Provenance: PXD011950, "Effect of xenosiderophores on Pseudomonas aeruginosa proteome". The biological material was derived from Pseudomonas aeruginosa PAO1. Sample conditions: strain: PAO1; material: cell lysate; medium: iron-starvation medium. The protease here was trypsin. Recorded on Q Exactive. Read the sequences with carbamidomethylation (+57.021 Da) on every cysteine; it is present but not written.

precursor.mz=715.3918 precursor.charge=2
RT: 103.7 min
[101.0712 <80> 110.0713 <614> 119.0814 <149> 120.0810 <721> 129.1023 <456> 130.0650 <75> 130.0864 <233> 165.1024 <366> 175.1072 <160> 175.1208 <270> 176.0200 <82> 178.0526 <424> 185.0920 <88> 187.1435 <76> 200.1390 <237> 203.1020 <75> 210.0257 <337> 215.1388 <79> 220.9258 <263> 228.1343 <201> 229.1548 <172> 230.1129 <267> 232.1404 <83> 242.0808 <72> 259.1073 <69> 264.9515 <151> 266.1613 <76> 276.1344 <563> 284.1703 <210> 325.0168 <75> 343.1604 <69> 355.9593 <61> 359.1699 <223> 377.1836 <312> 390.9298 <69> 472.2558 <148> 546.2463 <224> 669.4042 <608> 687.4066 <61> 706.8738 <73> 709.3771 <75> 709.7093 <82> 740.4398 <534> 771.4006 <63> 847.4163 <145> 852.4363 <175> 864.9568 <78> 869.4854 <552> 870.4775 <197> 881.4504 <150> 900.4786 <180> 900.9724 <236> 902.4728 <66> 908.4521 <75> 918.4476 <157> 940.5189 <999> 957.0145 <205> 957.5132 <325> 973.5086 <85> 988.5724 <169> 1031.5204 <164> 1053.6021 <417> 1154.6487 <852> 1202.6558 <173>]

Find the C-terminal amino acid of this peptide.
Arginine, R.

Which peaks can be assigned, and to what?
imm Q at 101.07 | imm F at 120.08 | y1 at 175.12 | internal TL-CO at 187.14 | internal NL-CO at 200.14 | internal TL at 215.14 | internal NL at 228.13 | internal QT at 230.11 | y2 at 232.14 | b2-NH3 at 259.11 | b2 at 276.13 | b3-H2O at 359.17 | b3 at 377.18 | b4-H2O at 472.26 | y6 at 669.40 | prec-NH3(2+) at 706.87 | y7 at 740.44 | y8 at 869.49 | y9 at 940.52 | y10 at 1053.60 | y11 at 1154.65

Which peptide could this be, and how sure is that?
FQTLAEAPNLLGR
Match probability: 0.99
Other possibilities: none

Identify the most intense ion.
At m/z 940.5189: y9, corresponding to the last 9 residues (AEAPNLLGR), charge 1+.